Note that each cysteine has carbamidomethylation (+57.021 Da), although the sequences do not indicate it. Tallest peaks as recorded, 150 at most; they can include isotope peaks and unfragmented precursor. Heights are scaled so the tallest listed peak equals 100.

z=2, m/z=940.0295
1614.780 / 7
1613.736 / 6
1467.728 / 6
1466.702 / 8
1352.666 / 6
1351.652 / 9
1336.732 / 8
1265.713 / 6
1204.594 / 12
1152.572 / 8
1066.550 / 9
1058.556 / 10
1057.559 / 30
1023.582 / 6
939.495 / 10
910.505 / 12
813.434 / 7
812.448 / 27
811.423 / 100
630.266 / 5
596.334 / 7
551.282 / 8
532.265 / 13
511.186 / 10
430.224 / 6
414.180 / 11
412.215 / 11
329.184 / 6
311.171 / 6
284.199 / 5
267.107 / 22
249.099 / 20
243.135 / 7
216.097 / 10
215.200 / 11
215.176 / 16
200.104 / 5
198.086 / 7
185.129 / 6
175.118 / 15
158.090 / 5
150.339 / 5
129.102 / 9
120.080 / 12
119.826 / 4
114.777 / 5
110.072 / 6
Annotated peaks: 129.102: y1-H2O | 311.171: b3-H2O | 329.184: b3 | 412.215: b4-H2O | 430.224: b4 | 551.282: int PPNLE | 596.334: b6-H2O | 811.423: y8 | 910.505: y9 | 1023.582: y10 | 1265.713: y12 | 1336.732: y13
Peptide call: TLNTIALELVPPNLEGGK [fairly confident, 90%]
Molecular formula: C84H143N21O27; Theoretical neutral mass: 1878.0462 Da; Precursor mass error: -0.9 ppm; Intensity explained: 34%; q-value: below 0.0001; Order taken from the database: T1-N3, L7-E8, P11-K18

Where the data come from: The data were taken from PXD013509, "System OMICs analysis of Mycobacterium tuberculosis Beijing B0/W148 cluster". Sample source (organism): Mycobacterium tuberculosis. Proteolysis was carried out with trypsin. The measurements were made on Q Exactive.